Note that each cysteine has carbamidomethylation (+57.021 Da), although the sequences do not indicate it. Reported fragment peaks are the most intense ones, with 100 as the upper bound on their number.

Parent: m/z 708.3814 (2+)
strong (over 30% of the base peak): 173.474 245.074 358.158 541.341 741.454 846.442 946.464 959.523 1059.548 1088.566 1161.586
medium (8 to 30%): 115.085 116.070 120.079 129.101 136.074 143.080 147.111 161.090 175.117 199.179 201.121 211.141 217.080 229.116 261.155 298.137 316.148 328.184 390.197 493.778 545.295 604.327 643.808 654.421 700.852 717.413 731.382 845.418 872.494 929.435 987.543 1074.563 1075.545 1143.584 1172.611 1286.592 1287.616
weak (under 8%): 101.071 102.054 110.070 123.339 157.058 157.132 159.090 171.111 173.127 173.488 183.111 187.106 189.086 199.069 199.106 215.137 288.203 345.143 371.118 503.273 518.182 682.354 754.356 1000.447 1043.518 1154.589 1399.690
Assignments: 175.117 (y1); 541.341 (y5); 654.421 (y6); 741.454 (y7); 872.494 (y8); 959.523 (y9); 1088.566 (y10); 229.116 (b2); 328.184 (b3); 201.121 (a2); 298.137 (internal VES-H2O); 316.148 (internal VES); 102.054 (immonium E)
Likeliest peptide: LDVESMSLPVAVR - 99%
Chemical formula: C61H106N16O20S | Theoretical neutral mass: 1414.7490 Da | Error: -0.5 ppm | Backbone bonds with an ion: 8 of 12 | Observed mass: 1414.748 Da | Order not shown by the fragments: L1-D2, P9-V12

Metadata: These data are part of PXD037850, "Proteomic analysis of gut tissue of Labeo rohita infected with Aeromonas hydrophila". Organism of origin: Labeo rohita. Sample conditions: material: intestine tissue; treatment: vehicle (PBS injection); time: 48 hours post infection. The digesting enzyme was trypsin. Which instrument and fragmentation? Orbitrap Fusion and HCD.